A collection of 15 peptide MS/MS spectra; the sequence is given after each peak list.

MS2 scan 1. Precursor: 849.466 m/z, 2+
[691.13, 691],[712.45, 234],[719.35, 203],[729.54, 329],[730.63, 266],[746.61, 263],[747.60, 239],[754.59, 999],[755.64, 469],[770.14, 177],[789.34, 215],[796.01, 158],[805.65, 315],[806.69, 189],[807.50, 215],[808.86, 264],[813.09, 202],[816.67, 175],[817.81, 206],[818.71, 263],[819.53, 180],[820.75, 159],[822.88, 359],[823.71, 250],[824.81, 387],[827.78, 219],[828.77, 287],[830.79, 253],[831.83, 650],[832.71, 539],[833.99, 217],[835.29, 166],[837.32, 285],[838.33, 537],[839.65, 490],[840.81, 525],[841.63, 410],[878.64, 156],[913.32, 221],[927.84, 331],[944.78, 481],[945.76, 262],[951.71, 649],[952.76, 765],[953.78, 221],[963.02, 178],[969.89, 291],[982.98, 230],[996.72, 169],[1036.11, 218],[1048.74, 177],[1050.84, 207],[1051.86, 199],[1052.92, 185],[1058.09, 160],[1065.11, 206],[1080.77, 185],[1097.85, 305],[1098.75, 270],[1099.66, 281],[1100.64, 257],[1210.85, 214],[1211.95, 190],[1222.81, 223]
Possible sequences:
1) FNLLLQQSPPLNEGK (prob. 90%)
Labelled peaks:
b6-NH3	712.45
y13 2+	719.35
b6	729.54
y7	754.59
y7 iso1	755.64
parent-H2O 2+	840.81
b8	944.78
b8 iso1	945.76
y9	969.89
y10	1097.85
y11	1210.85
y11 iso1	1211.95

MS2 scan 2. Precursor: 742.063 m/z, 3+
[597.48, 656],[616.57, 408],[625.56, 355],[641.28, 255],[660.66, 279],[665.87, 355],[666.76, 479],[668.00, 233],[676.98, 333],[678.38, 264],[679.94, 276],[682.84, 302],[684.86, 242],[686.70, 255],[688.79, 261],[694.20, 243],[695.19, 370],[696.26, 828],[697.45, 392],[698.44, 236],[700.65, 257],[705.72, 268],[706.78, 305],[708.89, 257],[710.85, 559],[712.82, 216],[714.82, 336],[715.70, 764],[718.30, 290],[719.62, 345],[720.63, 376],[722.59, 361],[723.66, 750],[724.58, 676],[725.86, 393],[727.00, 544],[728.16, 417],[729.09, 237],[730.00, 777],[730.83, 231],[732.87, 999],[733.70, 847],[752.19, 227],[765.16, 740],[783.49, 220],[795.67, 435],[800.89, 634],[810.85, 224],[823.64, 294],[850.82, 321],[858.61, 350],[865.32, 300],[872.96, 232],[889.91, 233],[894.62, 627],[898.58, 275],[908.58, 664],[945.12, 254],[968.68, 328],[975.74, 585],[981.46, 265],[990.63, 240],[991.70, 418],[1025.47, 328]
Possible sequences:
1) EHAPVALGASGIQVVVAESYAR (prob. 99%)
Labelled peaks:
b13 2+	616.57
y5	625.56
y6	696.26
y6 iso1	697.45
b15 2+	715.70
b7	718.30
y14 2+	725.86
b16 2+	765.16
y7	795.67
b17 2+	800.89
y16 2+	810.85
b18 2+	865.32
y8	894.62
b19 2+	908.58
b11	990.63

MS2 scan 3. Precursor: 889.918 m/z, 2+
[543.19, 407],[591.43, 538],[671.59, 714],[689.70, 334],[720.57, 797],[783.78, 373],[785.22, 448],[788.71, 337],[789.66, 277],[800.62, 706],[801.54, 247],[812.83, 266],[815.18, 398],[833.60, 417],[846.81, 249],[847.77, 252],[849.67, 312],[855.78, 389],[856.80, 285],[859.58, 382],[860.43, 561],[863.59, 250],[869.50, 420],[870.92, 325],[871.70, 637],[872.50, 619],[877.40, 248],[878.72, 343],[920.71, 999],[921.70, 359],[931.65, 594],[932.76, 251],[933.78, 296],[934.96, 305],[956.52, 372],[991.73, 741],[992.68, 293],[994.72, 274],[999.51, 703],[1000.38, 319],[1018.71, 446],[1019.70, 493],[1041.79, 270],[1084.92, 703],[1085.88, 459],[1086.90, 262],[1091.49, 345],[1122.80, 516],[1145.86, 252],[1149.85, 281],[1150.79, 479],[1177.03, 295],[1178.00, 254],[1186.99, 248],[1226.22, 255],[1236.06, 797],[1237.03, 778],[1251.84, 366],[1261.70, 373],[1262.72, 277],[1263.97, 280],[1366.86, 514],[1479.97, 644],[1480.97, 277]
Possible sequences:
1) WLLDEMASLESEAER (prob. 99%)
Labelled peaks:
y5	591.43
y6	720.57
b6	788.71
y7	833.60
b7	859.58
y8	920.71
y8 iso1	921.70
y9	991.73
y9 iso1	992.68
b9-H2O	1041.79
y10	1122.80
y11	1251.84
y12	1366.86
y13	1479.97
y13 iso1	1480.97

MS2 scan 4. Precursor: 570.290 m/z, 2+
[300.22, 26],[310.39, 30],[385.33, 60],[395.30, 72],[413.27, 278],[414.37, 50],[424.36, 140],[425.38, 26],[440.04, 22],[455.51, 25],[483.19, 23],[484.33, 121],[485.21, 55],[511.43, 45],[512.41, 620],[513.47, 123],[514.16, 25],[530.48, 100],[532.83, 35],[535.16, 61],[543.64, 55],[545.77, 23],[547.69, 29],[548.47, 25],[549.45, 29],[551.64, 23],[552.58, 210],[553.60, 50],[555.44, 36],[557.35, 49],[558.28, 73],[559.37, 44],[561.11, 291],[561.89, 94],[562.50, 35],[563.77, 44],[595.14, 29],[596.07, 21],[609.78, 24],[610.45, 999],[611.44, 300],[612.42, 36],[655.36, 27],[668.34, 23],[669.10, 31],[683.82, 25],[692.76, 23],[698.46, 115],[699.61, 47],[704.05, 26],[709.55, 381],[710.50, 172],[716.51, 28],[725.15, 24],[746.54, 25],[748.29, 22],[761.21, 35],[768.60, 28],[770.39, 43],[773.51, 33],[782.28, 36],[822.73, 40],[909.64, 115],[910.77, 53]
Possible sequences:
1) ETSLVWNYK (prob. 99%)
Labelled peaks:
b3-H2O	300.22
y2	310.39
b4-H2O	413.27
b4-H2O iso1	414.37
y3	424.36
y3 iso1	425.38
b5-H2O	512.41
b5-H2O iso1	513.47
b5	530.48
y4	610.45
y4 iso1	611.44
b6-H2O	698.46
b6-H2O iso1	699.61
y5	709.55
y5 iso1	710.50
b6	716.51
y7	909.64
y7 iso1	910.77

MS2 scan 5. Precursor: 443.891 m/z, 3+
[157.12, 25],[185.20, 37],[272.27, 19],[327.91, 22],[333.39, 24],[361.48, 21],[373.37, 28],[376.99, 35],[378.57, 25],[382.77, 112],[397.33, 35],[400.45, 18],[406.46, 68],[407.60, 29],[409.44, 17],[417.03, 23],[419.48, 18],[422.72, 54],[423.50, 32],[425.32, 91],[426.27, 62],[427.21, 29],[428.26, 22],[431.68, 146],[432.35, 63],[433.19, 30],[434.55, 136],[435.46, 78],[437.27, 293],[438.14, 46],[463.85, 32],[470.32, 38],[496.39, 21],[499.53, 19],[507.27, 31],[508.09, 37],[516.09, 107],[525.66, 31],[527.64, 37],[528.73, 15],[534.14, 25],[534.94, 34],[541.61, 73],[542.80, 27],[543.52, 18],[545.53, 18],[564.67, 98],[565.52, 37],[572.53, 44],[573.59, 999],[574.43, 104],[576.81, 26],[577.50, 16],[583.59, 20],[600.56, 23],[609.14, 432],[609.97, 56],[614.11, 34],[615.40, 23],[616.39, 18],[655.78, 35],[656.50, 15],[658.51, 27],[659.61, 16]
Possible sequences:
1) LADM[+15.9949]QTALHASR (prob. 99%)
Labelled peaks:
b2	185.20
y10 3+	382.77
y4	470.32
y9 2+	516.09
y10-H2O 2+ or y10-NH3 2+	564.67
y10 2+	573.59
y11 2+	609.14

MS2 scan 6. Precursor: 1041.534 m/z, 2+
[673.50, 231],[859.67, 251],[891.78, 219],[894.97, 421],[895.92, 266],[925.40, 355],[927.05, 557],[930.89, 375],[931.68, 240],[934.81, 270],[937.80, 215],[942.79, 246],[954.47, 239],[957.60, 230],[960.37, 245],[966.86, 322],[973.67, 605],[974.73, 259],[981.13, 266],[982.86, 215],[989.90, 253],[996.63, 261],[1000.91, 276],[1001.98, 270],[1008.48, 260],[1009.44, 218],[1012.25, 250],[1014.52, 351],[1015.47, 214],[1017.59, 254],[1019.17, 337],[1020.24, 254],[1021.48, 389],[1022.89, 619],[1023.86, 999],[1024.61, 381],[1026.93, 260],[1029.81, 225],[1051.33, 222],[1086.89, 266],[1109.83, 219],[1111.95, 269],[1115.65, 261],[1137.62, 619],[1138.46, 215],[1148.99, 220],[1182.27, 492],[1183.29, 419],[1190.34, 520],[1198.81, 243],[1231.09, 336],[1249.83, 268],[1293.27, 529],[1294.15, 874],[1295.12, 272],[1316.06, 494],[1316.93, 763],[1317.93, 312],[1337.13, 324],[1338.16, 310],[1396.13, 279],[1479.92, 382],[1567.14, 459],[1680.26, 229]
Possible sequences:
1) TLGMLSDDYLNWLVNTVK (prob. 90%)
Labelled peaks:
y6	673.50
y7	859.67
y16 2+	934.81
y8	973.67
y8 iso1	974.73
b9	996.63
y9	1086.89
b10	1109.83
y10	1249.83
y12	1479.92
y13	1567.14

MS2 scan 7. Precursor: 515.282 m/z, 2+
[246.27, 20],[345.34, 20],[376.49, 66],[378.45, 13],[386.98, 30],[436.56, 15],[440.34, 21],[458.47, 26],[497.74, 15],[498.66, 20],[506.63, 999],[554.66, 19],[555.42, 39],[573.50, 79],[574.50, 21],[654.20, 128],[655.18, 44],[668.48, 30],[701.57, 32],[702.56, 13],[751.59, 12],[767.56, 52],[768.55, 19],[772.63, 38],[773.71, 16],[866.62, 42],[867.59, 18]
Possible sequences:
1) QEAQDLVVK (prob. 99%)
Labelled peaks:
y2	246.27
y3	345.34
y7 2+	386.98
b4-NH3	440.34
y4	458.47
parent-H2O 2+	506.63
y5	573.50
y5 iso1	574.50
b6-NH3	668.48
y6	701.57
y6 iso1	702.56
b7-NH3	767.56
b7-NH3 iso1	768.55
y7	772.63
y7 iso1	773.71
b8-NH3	866.62
b8-NH3 iso1	867.59

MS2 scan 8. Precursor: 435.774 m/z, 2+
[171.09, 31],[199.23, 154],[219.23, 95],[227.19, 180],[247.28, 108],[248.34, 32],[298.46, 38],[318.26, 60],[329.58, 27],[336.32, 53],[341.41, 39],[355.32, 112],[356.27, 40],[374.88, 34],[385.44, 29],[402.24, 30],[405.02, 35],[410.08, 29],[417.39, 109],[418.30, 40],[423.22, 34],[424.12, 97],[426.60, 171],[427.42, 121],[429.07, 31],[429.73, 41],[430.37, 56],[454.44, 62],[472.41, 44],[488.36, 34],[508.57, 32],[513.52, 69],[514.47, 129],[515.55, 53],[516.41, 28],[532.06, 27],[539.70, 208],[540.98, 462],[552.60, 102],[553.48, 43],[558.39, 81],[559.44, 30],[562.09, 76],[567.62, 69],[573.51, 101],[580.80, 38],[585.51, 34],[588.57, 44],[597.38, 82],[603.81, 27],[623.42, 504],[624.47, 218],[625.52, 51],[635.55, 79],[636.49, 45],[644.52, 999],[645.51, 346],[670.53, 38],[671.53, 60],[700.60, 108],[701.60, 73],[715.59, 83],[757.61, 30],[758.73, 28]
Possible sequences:
1) IIAGVLER (prob. 95%)
Labelled peaks:
a2	199.23
b2	227.19
b3	298.46
b4	355.32
b4 iso1	356.27
y3	417.39
y3 iso1	418.30
b5	454.44
b6	567.62
y5	573.51
y6	644.52
y6 iso1	645.51
y7	757.61

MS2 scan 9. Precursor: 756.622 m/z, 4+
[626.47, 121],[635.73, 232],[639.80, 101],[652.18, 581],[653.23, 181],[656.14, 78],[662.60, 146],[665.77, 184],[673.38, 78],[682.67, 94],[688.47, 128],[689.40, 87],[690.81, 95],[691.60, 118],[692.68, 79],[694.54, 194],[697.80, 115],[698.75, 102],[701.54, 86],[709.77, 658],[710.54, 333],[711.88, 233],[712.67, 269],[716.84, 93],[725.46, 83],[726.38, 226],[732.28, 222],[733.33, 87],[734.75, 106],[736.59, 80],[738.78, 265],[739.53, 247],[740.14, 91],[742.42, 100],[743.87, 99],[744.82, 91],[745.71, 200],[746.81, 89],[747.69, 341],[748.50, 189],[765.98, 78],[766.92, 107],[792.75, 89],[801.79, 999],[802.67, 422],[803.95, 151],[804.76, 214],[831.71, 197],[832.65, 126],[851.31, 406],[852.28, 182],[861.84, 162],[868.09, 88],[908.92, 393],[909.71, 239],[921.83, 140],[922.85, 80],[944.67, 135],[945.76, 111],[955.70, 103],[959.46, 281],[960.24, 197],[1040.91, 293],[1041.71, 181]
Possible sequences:
1) DKYPDLVIYTDVALDPYSSDGHDGIVR (prob. 99%)
Labelled peaks:
y13 2+	709.77
b6	732.28
b6 iso1	733.33
b13 2+	747.69
y14 2+	765.98
y15 2+	801.79
b14 2+	803.95
y16 2+	851.31
y17 2+	908.92

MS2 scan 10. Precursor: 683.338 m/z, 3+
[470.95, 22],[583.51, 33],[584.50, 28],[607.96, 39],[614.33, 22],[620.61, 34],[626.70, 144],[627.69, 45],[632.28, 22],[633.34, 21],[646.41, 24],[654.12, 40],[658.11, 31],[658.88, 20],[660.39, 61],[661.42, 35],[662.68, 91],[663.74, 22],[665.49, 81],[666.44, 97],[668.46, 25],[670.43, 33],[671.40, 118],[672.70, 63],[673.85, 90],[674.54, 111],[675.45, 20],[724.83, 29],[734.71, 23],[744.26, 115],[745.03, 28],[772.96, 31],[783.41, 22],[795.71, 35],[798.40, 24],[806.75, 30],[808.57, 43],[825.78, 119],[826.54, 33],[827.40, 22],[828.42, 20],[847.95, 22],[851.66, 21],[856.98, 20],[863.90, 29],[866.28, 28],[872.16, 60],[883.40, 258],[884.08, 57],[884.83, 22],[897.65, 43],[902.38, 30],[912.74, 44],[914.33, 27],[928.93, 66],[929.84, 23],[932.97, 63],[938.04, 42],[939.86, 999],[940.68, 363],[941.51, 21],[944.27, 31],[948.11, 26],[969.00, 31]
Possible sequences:
1) AVLDYYASLWNANWPHK (prob. 90%)
Labelled peaks:
y10 2+ or y15 3+	626.70
y11 2+	662.68
y12 2+	744.26
y13 2+ or b14-H2O 2+	825.78
y15 2+	939.86

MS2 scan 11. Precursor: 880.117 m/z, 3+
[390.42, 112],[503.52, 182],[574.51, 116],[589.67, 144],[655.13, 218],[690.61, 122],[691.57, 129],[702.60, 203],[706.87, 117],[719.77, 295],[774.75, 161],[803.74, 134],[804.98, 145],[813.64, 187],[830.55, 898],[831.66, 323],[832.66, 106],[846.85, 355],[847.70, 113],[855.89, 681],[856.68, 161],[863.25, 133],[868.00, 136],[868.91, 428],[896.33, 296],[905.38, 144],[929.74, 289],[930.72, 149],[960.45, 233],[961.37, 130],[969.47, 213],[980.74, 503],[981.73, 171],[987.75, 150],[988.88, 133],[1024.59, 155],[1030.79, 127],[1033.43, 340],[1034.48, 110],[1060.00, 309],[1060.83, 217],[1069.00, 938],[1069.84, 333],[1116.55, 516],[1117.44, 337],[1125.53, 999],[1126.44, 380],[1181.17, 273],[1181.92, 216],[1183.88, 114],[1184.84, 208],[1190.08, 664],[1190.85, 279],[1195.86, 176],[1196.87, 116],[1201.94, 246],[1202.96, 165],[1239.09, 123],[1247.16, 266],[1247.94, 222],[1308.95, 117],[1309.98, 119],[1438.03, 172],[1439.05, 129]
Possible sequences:
1) SAITEEHIVSQLEGNTVQQALENK (prob. 99%)
Labelled peaks:
y3	390.42
y4	503.52
y5	574.51
b12 2+	655.13
y6	702.60
b13 2+	719.77
b15 2+	804.98
y7-NH3	813.64
y7	830.55
y7 iso1	831.66
b16-H2O 2+	846.85
b16 2+	855.89
b17-H2O 2+	896.33
b17 2+	905.38
y8	929.74
y8 iso1	930.72
b18 2+	969.47
b9	980.74
b9 iso1	981.73
y9	1030.79
b19 2+	1033.43
b20 2+	1069.00
b21-H2O 2+	1116.55
b21 2+	1125.53
b22 2+	1190.08
b11	1195.86
b11 iso1	1196.87
y11	1201.94
y11 iso1	1202.96
b12	1308.95
b12 iso1	1309.98
b13	1438.03
b13 iso1	1439.05

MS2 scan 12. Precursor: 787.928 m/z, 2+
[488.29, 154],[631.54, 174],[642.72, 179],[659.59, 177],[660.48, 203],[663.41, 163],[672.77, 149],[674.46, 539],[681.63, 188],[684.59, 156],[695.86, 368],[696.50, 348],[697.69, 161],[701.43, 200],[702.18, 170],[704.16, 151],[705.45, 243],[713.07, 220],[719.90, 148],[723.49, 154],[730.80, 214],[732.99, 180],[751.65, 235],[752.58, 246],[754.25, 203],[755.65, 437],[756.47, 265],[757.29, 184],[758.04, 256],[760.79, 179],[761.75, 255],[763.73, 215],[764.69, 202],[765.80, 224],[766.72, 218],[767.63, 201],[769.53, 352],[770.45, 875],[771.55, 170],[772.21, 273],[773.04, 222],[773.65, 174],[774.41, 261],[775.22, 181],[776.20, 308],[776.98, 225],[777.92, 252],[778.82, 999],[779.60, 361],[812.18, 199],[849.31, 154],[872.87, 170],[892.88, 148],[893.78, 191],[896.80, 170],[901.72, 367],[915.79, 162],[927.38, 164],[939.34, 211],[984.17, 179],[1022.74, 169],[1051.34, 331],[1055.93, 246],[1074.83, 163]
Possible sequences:
1) LALGGM[+15.9949]DGAVSVIEVK (prob. 90%)
Labelled peaks:
y4	488.29
b7 or y6	674.46
y14 2+	695.86
y7	773.65
parent-H2O 2+	778.82
y9	901.72

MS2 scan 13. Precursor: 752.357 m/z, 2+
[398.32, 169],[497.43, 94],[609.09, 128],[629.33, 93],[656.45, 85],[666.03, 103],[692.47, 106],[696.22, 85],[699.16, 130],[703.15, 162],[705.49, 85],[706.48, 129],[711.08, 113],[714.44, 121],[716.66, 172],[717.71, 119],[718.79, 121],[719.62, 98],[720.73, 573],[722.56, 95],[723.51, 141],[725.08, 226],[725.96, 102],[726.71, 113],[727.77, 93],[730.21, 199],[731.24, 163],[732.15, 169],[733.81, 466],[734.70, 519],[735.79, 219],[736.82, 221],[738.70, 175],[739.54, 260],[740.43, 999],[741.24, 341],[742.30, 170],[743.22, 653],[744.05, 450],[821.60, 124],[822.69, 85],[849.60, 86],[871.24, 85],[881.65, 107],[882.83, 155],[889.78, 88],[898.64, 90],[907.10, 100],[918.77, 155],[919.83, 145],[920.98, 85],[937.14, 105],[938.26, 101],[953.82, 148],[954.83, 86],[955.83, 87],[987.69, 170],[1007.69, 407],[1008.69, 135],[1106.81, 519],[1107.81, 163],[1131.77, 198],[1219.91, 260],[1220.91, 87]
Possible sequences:
1) M[+15.9949]HIVWDAMVNSGK (prob. 90%)
Labelled peaks:
b3	398.32
b4	497.43
y7	706.48
parent-H2O 2+	743.22
y8	821.60
y8 iso1	822.69
y9	1007.69
y9 iso1	1008.69
y10	1106.81
y10 iso1	1107.81
y11	1219.91
y11 iso1	1220.91

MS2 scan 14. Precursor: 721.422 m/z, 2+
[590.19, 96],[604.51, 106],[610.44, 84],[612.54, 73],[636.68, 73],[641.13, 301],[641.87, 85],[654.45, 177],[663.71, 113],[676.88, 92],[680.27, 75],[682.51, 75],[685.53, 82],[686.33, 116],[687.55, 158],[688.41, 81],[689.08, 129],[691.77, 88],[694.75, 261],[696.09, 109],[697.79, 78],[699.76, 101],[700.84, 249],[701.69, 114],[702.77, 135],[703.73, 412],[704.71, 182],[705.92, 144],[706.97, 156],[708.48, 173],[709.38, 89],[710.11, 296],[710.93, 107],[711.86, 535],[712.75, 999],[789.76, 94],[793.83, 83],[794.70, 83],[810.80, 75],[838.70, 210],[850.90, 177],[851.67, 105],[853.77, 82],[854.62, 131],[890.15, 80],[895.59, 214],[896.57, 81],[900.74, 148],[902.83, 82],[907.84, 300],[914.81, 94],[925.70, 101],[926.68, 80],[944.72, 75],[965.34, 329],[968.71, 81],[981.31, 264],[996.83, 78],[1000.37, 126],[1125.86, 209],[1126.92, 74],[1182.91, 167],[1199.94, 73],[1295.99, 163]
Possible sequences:
1) RVEINIISAEGLK (prob. 98%)
Labelled peaks:
y6	604.51
b5	612.54
parent-H2O 2+	712.75
a7	810.80
b7	838.70
b8-H2O	907.84
b8	925.70
y9	944.72
b9	996.83
b10	1125.86
b10 iso1	1126.92
b11	1182.91
b12	1295.99

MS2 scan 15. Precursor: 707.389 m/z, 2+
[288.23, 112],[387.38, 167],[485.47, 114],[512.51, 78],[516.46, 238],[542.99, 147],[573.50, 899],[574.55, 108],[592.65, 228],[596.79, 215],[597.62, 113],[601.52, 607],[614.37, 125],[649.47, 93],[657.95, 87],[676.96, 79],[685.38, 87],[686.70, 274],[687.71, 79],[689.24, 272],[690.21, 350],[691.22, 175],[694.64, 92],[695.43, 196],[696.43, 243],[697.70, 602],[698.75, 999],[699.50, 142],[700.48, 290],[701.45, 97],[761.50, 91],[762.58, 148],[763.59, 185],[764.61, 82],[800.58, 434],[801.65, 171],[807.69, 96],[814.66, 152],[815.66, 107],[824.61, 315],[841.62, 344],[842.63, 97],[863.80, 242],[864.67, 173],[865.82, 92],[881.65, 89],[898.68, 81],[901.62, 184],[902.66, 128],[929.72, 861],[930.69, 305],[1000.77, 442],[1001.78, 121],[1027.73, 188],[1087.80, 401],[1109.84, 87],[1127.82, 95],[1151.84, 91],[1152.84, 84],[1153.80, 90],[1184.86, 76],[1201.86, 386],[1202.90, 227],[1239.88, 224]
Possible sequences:
1) VLNSAENLGEVLR (prob. 99%)
Labelled peaks:
y3	387.38
b5	485.47
y4	516.46
y5	573.50
y5 iso1	574.55
y11 2+	601.52
b6	614.37
y6	686.70
y6 iso1	687.71
parent-H2O 2+	698.75
y7	800.58
y7 iso1	801.65
b8-NH3	824.61
b8	841.62
b8 iso1	842.63
b9-NH3	881.65
b9	898.68
y8	929.72
y8 iso1	930.69
y9	1000.77
y9 iso1	1001.78
b10	1027.73
y10	1087.80
b11-NH3	1109.84
y11-NH3	1184.86
y11	1201.86
y11 iso1	1202.90
b12	1239.88

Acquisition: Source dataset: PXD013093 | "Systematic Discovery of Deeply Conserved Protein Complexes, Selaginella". organism=Selaginella moellendorffii. Digestion: trypsin. Which instrument? Orbitrap Fusion Lumos. MS2 resolution: low (0.5 m/z tolerance).